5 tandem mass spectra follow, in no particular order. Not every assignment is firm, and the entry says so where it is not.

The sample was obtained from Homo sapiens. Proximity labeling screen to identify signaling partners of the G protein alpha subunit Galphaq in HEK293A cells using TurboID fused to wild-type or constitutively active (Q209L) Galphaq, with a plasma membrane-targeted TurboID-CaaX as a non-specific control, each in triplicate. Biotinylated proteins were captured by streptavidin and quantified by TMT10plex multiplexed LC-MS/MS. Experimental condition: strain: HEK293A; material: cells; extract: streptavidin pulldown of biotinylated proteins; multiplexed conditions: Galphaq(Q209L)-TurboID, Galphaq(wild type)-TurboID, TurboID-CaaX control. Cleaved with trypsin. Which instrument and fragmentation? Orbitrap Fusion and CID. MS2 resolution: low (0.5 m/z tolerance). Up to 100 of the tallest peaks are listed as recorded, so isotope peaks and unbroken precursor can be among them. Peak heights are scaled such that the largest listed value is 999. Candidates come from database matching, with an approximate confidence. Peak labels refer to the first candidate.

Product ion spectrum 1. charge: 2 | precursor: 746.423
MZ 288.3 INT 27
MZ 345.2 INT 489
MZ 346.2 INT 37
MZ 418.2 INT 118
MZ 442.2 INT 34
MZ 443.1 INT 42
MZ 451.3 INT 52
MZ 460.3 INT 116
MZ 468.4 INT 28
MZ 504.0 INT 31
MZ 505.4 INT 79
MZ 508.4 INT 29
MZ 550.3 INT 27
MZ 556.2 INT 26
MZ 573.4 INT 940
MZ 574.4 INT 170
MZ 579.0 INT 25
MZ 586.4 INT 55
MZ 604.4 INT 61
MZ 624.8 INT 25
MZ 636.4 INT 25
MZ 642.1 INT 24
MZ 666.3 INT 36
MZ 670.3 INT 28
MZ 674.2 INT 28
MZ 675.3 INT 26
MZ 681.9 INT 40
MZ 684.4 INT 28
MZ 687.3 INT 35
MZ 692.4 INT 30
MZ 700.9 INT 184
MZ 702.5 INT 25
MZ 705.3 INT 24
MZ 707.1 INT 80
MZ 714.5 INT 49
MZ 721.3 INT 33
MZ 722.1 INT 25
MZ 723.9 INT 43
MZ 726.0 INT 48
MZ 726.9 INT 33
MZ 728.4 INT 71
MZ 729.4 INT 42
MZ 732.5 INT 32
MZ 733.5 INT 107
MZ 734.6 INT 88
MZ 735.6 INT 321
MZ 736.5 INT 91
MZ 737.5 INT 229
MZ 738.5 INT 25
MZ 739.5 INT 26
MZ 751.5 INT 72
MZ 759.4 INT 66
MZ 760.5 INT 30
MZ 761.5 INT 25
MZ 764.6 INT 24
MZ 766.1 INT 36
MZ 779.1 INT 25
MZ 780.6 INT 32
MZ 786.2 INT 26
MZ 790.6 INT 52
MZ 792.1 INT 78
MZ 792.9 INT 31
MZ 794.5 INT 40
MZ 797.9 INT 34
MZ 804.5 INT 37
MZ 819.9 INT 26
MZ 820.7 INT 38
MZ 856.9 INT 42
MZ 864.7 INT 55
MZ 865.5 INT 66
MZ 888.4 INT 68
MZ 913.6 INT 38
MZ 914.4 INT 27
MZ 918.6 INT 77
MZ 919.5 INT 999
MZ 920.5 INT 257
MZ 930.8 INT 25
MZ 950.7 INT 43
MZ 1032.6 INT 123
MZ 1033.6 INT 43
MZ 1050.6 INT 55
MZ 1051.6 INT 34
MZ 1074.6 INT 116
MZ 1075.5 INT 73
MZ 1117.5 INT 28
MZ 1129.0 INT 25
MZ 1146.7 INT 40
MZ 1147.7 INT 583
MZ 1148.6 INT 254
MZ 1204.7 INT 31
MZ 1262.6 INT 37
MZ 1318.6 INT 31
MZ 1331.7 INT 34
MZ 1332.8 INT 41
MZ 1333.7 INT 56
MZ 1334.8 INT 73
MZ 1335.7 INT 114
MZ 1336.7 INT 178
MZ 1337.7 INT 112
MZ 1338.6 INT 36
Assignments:
288.3 → y2 +LR
345.2 → y3 +G
460.3 → y4 +N[Deamidated]
573.4 → y5 +I
759.4 → y7 +AD
1074.6 → y10 +SVE
418.2 → b1 +[TMTpro]-L
505.4 → b2 +S
604.4 → b3 +V
733.5 → b4 +E
804.5 → b5 +A
919.5 → b6 +D
1032.6 → b7 +I
1147.7 → b8 +N[Deamidated]
1204.7 → b9 +G
670.3 → y6-18
586.4 → b3-18
737.5 → precursor-18^2
574.4 → y5 iso1
760.5 → y7 iso1
920.5 → b6 iso1
1033.6 → b7 iso1
1075.5 → y10 iso1
1148.6 → b8 iso1
Ranking:
  [TMTpro]-LSVEADIN[Deamidated]GLR (0.99)
Elemental formula: C58[13C]7H111N15[15N]2O22
Backbone bonds with an ion: 9 of 10
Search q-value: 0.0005
Protein's organism: Homo sapiens

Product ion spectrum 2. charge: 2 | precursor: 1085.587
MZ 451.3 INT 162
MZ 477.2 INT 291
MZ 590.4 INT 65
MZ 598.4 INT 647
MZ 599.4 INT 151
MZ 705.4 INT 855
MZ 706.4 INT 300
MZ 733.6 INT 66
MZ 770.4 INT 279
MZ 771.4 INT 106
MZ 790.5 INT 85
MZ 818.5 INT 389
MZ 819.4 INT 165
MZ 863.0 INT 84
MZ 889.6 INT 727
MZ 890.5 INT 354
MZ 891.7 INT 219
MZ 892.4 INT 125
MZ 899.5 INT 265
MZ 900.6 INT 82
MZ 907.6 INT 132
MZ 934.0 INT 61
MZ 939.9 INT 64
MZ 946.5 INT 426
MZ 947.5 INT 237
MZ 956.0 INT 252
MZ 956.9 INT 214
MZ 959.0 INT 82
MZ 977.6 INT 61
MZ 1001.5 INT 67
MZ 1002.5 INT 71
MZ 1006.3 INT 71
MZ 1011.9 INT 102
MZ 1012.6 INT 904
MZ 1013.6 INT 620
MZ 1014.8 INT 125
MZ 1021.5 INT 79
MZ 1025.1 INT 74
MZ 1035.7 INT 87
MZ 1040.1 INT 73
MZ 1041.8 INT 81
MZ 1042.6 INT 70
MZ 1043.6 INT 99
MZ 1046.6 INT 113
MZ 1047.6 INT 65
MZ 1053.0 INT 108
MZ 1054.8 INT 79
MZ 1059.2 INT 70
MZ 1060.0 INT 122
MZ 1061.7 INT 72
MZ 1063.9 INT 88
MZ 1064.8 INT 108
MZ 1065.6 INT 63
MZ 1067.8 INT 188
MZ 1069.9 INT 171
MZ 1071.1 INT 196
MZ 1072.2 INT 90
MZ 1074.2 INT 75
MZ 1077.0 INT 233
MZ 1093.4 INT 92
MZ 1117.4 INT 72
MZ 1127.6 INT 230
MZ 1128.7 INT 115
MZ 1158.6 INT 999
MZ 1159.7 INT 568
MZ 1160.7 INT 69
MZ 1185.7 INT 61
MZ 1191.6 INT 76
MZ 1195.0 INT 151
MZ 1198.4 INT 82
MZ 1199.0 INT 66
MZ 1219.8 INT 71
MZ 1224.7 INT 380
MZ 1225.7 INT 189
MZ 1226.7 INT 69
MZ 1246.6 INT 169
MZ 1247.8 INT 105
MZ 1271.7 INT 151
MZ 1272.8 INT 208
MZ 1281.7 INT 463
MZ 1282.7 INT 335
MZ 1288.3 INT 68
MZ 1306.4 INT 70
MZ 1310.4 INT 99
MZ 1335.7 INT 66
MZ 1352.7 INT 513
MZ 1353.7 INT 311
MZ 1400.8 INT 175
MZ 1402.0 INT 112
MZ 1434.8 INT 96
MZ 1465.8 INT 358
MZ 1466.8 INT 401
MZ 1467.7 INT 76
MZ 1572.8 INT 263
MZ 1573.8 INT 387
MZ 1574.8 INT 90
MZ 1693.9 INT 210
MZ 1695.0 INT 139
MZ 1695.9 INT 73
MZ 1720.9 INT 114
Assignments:
451.3 → y1 +K[TMTpro]
598.4 → y2 +F
770.4 → y4 +GD
899.5 → y5 +E
1012.6 → y6 +L
1127.6 → y7 +N[Deamidated]
1224.7 → y8 +P
1281.7 → y9 +G
1352.7 → y10 +A
1465.8 → y11 +I
733.6 → y11^2
1693.9 → y13 +LD
477.2 → b2 +[TMTpro]-GD
590.4 → b3 +L
705.4 → b4 +D
818.5 → b5 +I
889.6 → b6 +A
946.5 → b7 +G
1043.6 → b8 +P
1158.6 → b9 +N[Deamidated]
1271.7 → b10 +L
1400.8 → b11 +E
1572.8 → b13 +GD
1335.7 → y10-17
790.5 → a5
599.4 → y2 iso1
706.4 → b4 iso1
771.4 → y4 iso1
819.4 → b5 iso1
890.5 → b6 iso1
900.6 → y5 iso1
947.5 → b7 iso1
1013.6 → y6 iso1
1128.7 → y7 iso1
1159.7 → b9 iso1
1225.7 → y8 iso1
1282.7 → y9 iso1
1353.7 → y10 iso1
1466.8 → y11 iso1
1695.0 → y13 iso1
Ranking:
  [TMTpro]-GDLDIAGPN[Deamidated]LEGDFK[TMTpro] (0.99)
Elemental formula: C84[13C]14H154N18[15N]4O32
Backbone bonds with an ion: 12 of 14
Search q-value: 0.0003
Protein's organism: Homo sapiens

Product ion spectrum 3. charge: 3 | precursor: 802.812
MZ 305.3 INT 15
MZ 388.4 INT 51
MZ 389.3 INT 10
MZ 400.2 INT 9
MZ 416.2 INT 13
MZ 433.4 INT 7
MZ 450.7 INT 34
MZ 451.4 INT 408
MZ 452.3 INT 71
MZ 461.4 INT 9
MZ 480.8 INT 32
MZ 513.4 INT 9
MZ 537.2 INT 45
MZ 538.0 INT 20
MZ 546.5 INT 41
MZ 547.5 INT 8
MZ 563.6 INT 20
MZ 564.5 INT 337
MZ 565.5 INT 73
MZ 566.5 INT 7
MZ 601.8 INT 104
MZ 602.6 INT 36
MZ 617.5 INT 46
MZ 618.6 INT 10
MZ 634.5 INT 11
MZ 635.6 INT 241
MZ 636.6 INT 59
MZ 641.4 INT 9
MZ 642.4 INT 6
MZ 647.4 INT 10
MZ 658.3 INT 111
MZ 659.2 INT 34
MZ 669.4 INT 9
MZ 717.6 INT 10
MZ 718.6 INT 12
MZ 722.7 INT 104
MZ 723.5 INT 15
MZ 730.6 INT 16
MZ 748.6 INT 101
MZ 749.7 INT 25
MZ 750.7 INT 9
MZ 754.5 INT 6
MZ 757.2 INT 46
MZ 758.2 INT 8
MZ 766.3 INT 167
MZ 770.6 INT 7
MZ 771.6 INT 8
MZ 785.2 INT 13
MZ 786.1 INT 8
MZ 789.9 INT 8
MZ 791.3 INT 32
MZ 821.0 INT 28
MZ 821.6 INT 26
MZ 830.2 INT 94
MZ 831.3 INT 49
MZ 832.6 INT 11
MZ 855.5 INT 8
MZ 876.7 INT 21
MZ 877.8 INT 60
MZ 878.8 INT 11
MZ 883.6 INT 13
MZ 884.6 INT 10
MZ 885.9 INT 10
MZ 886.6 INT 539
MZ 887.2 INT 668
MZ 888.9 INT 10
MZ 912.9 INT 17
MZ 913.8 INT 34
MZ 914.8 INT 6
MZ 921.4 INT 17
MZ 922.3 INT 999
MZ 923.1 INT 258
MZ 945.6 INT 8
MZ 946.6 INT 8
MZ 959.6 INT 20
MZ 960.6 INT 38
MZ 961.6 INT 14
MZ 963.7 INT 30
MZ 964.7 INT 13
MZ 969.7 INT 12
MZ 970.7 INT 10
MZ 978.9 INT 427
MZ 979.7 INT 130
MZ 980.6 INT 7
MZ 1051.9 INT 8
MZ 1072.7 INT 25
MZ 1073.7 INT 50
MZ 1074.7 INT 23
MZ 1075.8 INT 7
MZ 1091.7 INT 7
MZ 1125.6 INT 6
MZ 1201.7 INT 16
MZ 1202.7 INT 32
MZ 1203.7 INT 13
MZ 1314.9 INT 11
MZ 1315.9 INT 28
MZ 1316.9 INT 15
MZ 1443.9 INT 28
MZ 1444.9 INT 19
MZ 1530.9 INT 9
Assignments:
451.4 → y1 +K[TMTpro]
564.5 → y2 +L
635.6 → y3 +A
748.6 → y4 +L
876.7 → y5 +Q
963.7 → y6 +S
960.6 → b6
1202.7 → b8 +IE
601.8 → b8^2
1443.9 → b10 +LQ
722.7 → b10^2
766.3 → b11^2 +S
830.2 → b12^2 +Q
886.6 → b13^2 +L
922.3 → b14^2 +A
978.9 → b15^2 +L
617.5 → y3-18
757.2 → b11-18^2
821.0 → b12-18^2
877.8 → b13-18^2
658.3 → b9^2 or y9-18^2
452.3 → y1 iso1
565.5 → y2 iso1
618.6 → y3-18 iso1
636.6 → y3 iso1
749.7 → y4 iso1
961.6 → b6 iso1
964.7 → y6 iso1
1203.7 → b8 iso1
1444.9 → b10 iso1
Ranking:
  [TMTpro]-N[Deamidated]VQALEIELQSQLALK[TMTpro] (0.70)
  [TMTpro]-NVQ[Deamidated]ALEIELQSQLALK[TMTpro] (0.25)
Protein's organism: Homo sapiens

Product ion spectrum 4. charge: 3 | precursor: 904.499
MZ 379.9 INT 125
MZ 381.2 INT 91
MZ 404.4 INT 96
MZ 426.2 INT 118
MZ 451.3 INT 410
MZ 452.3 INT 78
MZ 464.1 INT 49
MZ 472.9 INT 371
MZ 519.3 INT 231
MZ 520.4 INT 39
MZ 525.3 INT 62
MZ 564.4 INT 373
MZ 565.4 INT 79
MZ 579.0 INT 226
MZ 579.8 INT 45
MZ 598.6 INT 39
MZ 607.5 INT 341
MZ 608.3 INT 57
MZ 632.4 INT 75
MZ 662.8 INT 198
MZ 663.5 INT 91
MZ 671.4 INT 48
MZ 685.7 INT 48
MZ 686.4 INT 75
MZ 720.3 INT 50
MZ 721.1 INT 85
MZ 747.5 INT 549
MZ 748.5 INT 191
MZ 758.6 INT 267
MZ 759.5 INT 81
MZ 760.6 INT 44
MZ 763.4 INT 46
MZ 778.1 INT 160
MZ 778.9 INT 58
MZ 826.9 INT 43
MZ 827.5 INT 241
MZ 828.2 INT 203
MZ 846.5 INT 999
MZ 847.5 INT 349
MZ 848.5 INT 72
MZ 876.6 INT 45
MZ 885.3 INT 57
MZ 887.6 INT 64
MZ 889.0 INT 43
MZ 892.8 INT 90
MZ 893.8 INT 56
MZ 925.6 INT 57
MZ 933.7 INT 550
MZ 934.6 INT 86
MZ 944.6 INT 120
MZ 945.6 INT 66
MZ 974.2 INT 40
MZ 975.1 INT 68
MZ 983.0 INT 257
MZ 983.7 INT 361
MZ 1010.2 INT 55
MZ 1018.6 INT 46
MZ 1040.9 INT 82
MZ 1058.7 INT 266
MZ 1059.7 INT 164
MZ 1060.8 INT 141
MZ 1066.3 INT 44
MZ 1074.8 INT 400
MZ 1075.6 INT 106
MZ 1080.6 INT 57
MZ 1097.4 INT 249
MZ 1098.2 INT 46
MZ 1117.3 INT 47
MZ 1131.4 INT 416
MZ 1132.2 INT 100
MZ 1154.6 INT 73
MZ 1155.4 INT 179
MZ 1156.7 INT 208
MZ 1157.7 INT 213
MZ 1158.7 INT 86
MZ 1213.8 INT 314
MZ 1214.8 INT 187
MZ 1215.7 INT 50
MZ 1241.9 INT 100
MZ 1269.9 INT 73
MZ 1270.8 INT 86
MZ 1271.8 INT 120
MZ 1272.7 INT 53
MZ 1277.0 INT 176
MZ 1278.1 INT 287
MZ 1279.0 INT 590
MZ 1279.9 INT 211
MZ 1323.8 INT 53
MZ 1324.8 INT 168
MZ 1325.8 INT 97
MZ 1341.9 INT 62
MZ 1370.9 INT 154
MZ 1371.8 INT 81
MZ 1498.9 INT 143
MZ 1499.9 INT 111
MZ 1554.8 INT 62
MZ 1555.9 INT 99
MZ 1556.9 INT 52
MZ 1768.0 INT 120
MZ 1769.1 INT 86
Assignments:
451.3 → y1 +K[TMTpro]
564.4 → y2 +L
758.6 → y3 +H[Carbamidomethyl]
379.9 → y3^2
944.6 → y4 +W
472.9 → y4^2
1059.7 → y5 +D
1156.7 → y6 +P
579.0 → y6^2
1213.8 → y7 +G
607.5 → y7^2
1341.9 → y8 +Q
671.4 → y8^2
721.1 → y9^2 +V
1554.8 → y10 +N
778.1 → y10^2
933.7 → y13^2 +PDV
983.0 → y14^2 +V
1040.9 → y15^2 +D
1097.4 → y16^2 +I
1154.6 → y17^2 +D
404.4 → b1 +[TMTpro]-V
519.3 → b2 +D
632.4 → b3 +I
747.5 → b4 +D
846.5 → b5 +V
1058.7 → b7 +PD
1157.7 → b8 +V
1271.8 → b9 +N
1370.9 → b10 +V
1498.9 → b11 +Q
1555.9 → b12 +G
1768.0 → b14 +PD
1074.8 → b16^2 +WH[Carbamidomethyl]
1131.4 → b17^2 +L
1323.8 → y8-18
1324.8 → y8-17
974.2 → y14-18^2
925.6 → b6-18
452.3 → y1 iso1
520.4 → b2 iso1
565.4 → y2 iso1
748.5 → b4 iso1
759.5 → y3 iso1
847.5 → b5 iso1
945.6 → y4 iso1
1158.7 → b8 iso1
1214.8 → y7 iso1
1272.7 → b9 iso1
1325.8 → y8-17 iso1
1371.8 → b10 iso1
1499.9 → b11 iso1
1556.9 → b12 iso1
Ranking:
  [TMTpro]-VDIDVPDVNVQGPDWH[Carbamidomethyl]LK[TMTpro] (0.90)
Elemental formula: C110[13C]14H193N27[15N]4O36
Backbone bonds with an ion: 16 of 17
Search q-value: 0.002
Protein's organism: Homo sapiens

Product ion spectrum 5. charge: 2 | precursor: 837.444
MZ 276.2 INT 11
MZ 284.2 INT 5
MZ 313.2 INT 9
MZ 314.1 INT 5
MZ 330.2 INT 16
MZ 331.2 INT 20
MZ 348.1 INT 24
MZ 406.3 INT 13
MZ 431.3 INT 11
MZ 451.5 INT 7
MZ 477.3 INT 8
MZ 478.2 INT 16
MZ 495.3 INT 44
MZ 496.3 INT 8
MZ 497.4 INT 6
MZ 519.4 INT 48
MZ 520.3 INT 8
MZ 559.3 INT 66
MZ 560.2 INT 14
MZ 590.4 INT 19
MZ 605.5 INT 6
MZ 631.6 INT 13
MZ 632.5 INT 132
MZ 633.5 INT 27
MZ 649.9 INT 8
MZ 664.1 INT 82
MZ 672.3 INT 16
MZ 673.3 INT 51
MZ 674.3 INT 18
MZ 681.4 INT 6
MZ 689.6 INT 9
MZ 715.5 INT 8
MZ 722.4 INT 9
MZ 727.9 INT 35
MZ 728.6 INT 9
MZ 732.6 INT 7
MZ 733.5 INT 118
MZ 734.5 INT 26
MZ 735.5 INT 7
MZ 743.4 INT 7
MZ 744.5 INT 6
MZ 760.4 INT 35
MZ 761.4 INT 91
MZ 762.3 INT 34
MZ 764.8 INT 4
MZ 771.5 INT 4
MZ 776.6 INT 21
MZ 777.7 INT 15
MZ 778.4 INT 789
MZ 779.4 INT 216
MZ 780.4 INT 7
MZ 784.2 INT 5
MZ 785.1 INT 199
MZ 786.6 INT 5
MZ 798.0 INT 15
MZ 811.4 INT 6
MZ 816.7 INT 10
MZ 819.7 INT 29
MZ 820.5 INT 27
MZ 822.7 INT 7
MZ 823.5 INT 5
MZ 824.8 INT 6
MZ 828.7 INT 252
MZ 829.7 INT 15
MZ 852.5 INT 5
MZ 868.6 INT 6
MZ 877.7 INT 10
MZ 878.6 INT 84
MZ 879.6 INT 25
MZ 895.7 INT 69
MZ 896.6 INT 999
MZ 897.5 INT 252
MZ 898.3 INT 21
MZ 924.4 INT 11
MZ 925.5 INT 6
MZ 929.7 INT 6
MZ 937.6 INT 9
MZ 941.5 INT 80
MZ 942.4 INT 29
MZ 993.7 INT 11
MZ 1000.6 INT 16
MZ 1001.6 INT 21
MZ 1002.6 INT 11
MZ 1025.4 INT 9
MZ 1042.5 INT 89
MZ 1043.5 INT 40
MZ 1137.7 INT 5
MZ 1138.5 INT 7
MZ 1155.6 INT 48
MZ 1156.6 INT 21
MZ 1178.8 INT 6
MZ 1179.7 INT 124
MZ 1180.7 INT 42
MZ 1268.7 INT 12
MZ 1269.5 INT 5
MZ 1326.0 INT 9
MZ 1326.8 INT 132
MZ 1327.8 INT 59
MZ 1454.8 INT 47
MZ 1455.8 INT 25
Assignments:
348.1 → y3 +QNS
495.3 → y4 +F
778.4 → y6 +PW
941.5 → y7 +Y
1042.5 → y8 +T
1155.6 → y9 +I
519.4 → b2 +[TMTpro]-TI
632.5 → b3 +I
733.5 → b4 +T
896.6 → b5 +Y
1179.7 → b7 +PW
1326.8 → b8 +F
1454.8 → b9 +Q
331.2 → y3-17
760.4 → y6-18
761.4 → y6-17
878.6 → b5-18
828.7 → precursor-18^2
496.3 → y4 iso1
520.3 → b2 iso1
633.5 → b3 iso1
734.5 → b4 iso1
762.3 → y6-17 iso1
779.4 → y6 iso1
879.6 → b5-18 iso1
897.5 → b5 iso1
942.4 → y7 iso1
1043.5 → y8 iso1
1156.6 → y9 iso1
1180.7 → b7 iso1
1327.8 → b8 iso1
1455.8 → b9 iso1
Ranking:
  [TMTpro]-TIITYPWFQNS (0.99)
Elemental formula: C74[13C]7H117N15[15N]2O21
Backbone bonds with an ion: 7 of 10
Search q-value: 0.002
Cleavage: one end was not made by the enzyme